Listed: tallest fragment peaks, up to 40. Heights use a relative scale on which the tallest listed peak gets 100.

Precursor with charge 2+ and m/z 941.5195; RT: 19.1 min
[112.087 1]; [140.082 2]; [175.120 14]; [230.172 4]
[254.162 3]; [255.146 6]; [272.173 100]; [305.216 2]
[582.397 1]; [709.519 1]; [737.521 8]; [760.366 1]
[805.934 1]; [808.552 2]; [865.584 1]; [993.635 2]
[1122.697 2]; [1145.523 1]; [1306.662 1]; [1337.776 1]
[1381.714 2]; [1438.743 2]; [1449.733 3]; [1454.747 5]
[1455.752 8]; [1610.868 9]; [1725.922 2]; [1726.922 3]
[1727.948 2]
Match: [+304.2071]-K[+304.2071]AGQEQSASDPR
Certainty: very high, 99%
Precursor error: +2.3 ppm
Matched intensity: 83%
Cleavages seen: 8 of 11
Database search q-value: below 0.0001
From protein: DmX-like protein 2 (Dmxl2, Q8BPN8)
Residues: 2002-2013
Species: Mus musculus
Stretches of unproven order: Q6-S7, A8-D10
Explained peaks:
175.120 y1
272.173 y2
760.366 y7
1145.523 y11
737.521 b1
808.552 b2
865.584 b3
993.635 b4
1122.697 b5
1337.776 b7
1610.868 b10
805.934 b10^2+
254.162 y2-18
255.146 y2-17
709.519 a1
112.087 imm(R-17)
305.216 cleaved tag

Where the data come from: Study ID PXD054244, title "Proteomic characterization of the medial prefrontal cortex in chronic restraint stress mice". Taxon: Mus musculus. Experimental condition: material: medial prefrontal cortex. Enzyme used for proteolysis: trypsin. What were the spectra measured on? Orbitrap Fusion Lumos.